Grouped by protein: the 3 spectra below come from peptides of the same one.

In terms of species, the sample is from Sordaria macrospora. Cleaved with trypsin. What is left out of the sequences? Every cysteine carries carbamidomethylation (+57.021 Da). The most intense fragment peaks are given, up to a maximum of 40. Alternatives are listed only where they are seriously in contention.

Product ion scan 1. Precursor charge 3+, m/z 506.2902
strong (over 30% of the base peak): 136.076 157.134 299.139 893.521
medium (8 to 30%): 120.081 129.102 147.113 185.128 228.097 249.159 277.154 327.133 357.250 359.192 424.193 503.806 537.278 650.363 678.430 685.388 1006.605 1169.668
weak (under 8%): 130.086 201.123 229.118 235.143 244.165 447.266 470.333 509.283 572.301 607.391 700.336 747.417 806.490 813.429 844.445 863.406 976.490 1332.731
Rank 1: ALYYLSQAHLPLK [0.99]
Explained peaks:
mz,ion
136.08,imm Y
157.13,a2
299.14,int YY-CO
893.52,y8
357.25,y3
249.16,int LY-CO
1006.61,y9
327.13,int YY
185.13,b2
147.11,y1
129.10,y1-H2O
678.43,y6
1169.67,y10
424.19,int SQAH
503.81,y9++
277.15,int LY
470.33,y4
130.09,y1-NH3
447.27,y8++
806.49,y7
607.39,y5
1332.73,y11
572.30,b10-NH3++
201.12,int LS

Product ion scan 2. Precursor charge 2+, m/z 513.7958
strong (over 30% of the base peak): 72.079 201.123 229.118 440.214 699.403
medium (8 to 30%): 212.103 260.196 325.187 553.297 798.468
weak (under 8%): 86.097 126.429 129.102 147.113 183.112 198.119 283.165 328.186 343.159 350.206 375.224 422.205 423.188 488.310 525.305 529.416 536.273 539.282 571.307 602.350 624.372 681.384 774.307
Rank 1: DLVPNIDLK [0.99]
Explained peaks:
mz,ion
229.12,b2
201.12,a2
699.40,y6
440.21,int PNID
72.08,imm V
212.10,int PN
260.20,y2
798.47,y7
553.30,int PNIDL
325.19,int PNI
375.22,y3
86.10,imm L/I
488.31,y4
602.35,y5
328.19,b3
350.21,y6++
147.11,y1
129.10,y1-H2O
539.28,b5
343.16,int NID

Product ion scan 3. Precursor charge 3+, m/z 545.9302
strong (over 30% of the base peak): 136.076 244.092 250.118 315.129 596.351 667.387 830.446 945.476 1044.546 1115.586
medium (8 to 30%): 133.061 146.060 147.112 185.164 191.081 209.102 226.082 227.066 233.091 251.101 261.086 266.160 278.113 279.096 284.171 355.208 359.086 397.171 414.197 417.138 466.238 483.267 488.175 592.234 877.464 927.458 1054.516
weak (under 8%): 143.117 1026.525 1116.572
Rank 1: NYDQAVDYALQAHK [0.99]
Explained peaks:
mz,ion
945.48,y8
136.08,imm Y
250.12,a2
244.09,int DQ
1044.55,y9
667.39,y6
830.45,y7
596.35,y5
315.13,int DQA
1115.59,y10
284.17,y2
355.21,y3
483.27,y4
251.10,int YD-CO
278.11,b2
261.09,b2-NH3
266.16,y2-H2O
147.11,y1
592.23,b5
279.10,int YD
466.24,y4-NH3
209.10,int AH
927.46,y8-H2O
414.20,int DQAV

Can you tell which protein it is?
E3 ubiquitin-protein ligase CHIP (SMACR_01151, A0A8S8ZLR8).

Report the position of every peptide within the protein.
ALYYLSQAHLPLK (108-120), NYDQAVDYALQAHK (121-134), DLVPNIDLK (289-297).

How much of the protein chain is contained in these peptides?
36 of 313 residues, which is 12%.